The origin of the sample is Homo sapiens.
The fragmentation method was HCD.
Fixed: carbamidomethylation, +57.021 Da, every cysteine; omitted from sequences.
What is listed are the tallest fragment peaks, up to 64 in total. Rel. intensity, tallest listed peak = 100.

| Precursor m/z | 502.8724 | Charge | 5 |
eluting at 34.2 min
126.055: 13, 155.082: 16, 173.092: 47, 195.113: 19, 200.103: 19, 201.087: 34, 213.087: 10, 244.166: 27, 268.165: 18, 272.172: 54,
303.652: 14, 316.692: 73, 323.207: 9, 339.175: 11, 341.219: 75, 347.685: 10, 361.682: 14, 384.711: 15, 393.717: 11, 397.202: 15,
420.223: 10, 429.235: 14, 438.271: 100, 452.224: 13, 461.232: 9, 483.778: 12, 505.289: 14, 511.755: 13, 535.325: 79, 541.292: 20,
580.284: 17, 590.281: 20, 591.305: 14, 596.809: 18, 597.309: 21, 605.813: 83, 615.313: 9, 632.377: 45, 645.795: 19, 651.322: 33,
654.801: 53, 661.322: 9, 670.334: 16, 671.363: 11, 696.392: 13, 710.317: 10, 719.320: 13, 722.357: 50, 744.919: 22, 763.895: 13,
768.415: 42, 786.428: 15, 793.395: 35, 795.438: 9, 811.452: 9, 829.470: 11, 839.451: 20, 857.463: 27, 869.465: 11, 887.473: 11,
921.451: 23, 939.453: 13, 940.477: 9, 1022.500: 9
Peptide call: GGSHLQAAAQTPPRPGPPSAPPPPPK [very high, 99%]
Modified residues: none
Theoretical neutral mass: 2509.3190 Da
Mass error: +2.6 ppm
Matched intensity: 52%
Backbone bonds with an ion: 14 of 25
Precursor neutral mass: 2509.326 Da
Order not shown by the fragments: G1-L5, P13-G16, P17-A20, P25-K26
Interpreted peaks: 244.166 is y2 +PK | 341.219 is y3 +P | 438.271 is y4 +P | 535.325 is y5 +P | 268.165 is y5^2 | 632.377 is y6 +P | 316.692 is y6^2 | 696.392 is y14^2 | 744.919 is y15^2 +P | 795.438 is y16^2 +T | 452.224 is b5 | 580.284 is b6 +Q | 651.322 is b7 +A | 722.357 is b8 +A | 361.682 is b8^2 | 793.395 is b9 +A | 397.202 is b9^2 | 921.451 is b10 +Q | 461.232 is b10^2 | 1022.500 is b11 +T | 511.755 is b11^2 | 763.895 is b16^2 | 323.207 is y3-H2O | 483.778 is y10-H2O^2 | 155.082 is internal-PG | 195.113 is internal-PP | 200.103 is internal-QA | 505.289 is internal-PPRPG